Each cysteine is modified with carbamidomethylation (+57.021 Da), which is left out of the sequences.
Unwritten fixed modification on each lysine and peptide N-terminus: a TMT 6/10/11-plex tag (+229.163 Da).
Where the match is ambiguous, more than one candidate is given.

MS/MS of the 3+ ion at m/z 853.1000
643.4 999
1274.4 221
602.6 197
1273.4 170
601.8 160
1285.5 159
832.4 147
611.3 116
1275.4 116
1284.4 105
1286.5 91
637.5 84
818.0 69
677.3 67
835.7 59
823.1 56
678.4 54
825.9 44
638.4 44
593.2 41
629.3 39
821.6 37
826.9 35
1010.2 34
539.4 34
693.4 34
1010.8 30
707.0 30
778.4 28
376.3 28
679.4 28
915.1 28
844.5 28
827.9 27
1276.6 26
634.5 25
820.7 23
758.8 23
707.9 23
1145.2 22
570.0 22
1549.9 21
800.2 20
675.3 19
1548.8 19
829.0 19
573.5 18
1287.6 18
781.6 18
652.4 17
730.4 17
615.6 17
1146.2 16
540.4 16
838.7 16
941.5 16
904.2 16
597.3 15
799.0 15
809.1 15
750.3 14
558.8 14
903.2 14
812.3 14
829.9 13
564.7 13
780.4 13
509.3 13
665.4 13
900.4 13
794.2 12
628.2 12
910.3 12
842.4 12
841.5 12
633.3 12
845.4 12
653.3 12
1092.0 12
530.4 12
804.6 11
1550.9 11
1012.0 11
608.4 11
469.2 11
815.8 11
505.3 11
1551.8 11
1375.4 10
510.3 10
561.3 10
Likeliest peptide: ATQM(ox)PEGGQGAPPM(ox)YQLYK
Reliability: probable, 90%
Calculated mass: 2556.2758 Da; Mass error: +0.9 ppm; Share of listed intensity explained: 17%; Cleavages seen: 6 of 18; Residues the ladder does not order: A1-M4, P5-Q9, P12-L17
Peak annotations: 376.3 y1, 539.4 y2, 1284.4 y8, 707.0 y10^2+, 677.3 b4, 601.8 b10^2+, 1273.4 b11, 637.5 b11^2+, 1010.2 b17^2+, 540.4 y2 isotope

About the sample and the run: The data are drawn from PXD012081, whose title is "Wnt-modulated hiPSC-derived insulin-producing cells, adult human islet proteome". This sample is of Homo sapiens origin. The protease here was trypsin. Acquired on Orbitrap Fusion with CID. Low-resolution MS/MS; allow 0.5 m/z on fragment masses.